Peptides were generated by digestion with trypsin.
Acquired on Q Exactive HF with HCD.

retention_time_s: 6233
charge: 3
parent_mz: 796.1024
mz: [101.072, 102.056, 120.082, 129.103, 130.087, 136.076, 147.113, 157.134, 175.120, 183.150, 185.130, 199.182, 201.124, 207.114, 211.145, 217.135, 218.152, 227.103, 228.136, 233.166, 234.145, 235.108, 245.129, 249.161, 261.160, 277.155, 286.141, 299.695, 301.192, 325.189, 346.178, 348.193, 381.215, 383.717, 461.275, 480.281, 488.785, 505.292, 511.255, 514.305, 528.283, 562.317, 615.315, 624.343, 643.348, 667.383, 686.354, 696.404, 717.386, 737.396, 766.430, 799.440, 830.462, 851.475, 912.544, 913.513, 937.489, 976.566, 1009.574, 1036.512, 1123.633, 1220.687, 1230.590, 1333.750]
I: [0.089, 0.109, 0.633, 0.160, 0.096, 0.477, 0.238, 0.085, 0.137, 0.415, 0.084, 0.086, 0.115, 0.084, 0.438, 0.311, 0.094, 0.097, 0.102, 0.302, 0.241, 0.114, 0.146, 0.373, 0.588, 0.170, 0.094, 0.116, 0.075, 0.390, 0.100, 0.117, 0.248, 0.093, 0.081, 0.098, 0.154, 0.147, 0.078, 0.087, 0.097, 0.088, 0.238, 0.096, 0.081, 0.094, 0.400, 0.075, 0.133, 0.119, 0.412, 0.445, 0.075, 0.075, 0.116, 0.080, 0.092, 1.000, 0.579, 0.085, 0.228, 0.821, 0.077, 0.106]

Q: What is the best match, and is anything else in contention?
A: LYSFLLNDSPLNPLLASFFSK (0.99)

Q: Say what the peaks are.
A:
147.11  y1
234.15  y2
381.22  y3
528.28  y4
615.32  y5
686.35  y6
799.44  y7
1009.57  y9
505.29  y9++
1123.63  y10
562.32  y10++
1333.75  y12
667.38  y12++
277.16  b2
511.26  b4
624.34  b5
851.48  b7
129.10  y1-H2O
130.09  y1-NH3
346.18  b3-H2O
1036.51  b9-NH3
249.16  a2
157.13  LA-CO internal
183.15  PL-CO internal
185.13  LA internal
207.11  SF-CO internal
211.15  PL internal
228.14  LN internal
233.17  FL-CO internal
235.11  SF internal
261.16  FL internal
325.19  PLN internal
348.19  SFL internal
461.28  SFLL internal
120.08  Imm-F
136.08  Imm-Y

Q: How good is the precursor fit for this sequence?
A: Calculated m/z: 796.0946; error: +9.8 ppm.

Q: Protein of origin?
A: Serine/threonine-protein phosphatase 6 regulatory subunit 3 (PPP6R3, Q5H9R7), residues 106 to 126.

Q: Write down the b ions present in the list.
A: b2, b4, b5 and b7.

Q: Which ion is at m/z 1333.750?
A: The identity of the m/z 1333.750 peak is y12: the last 12 residues (PLNPLLASFFSK), charge 1+.